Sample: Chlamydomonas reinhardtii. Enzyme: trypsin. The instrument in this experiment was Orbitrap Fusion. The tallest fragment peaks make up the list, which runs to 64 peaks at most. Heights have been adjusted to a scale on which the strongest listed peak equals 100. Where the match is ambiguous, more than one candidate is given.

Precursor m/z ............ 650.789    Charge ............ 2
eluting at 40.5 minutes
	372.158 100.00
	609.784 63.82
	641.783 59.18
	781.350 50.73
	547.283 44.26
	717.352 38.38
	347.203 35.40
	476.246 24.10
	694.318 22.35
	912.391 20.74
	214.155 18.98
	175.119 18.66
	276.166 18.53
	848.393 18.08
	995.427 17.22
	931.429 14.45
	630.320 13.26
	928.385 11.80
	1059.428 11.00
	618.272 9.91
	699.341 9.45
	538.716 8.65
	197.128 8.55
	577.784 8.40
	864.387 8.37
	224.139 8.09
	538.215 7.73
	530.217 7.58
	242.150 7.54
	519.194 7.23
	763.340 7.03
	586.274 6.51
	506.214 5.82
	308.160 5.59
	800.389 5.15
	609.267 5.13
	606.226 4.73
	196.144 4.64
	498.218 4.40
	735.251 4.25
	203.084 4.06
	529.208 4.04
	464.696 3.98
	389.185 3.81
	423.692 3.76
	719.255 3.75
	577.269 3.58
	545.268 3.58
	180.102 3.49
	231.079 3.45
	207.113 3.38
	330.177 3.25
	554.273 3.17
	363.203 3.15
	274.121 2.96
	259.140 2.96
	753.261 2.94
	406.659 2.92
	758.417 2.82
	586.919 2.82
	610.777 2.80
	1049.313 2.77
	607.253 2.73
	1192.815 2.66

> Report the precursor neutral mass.
Computed: 1299.563 Da. Method: (m/z − 1.00728) × 2.

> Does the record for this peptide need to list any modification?
Yes, record oxidation on M3 and oxidation on M6.

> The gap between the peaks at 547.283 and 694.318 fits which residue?
Subtraction gives 147.035, which matches the residue mass of methionine (M) with oxidation (147.035).

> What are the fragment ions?
175.119,y1 +R
276.166,y2 +T
347.203,y3 +A
476.246,y4 +E
547.283,y5 +A
694.318,y6 +M[+15.9949]
781.350,y7 +S
912.391,y8 +M
1059.428,y9 +M[+15.9949]
530.217,y9(2+)
242.150,b2 +QL
389.185,b3 +M[+15.9949]
607.253,b5 +MS
259.140,y2-NH3
330.177,y3-NH3
630.320,y6-CH4SO
717.352,y7-CH4SO
763.340,y7-H2O
848.393,y8-CH4SO
995.427,y9-CH4SO
498.218,y9-CH4SO(2+)
224.139,b2-H2O
372.158,b3-NH3
214.155,a2
641.783,parent-H2O(2+)

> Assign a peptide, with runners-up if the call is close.
QLM[+15.9949]MSM[+15.9949]AEATR, probability 98%

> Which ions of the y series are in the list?
y1, y2, y3, y4, y5, y6, y7, y8 and y9.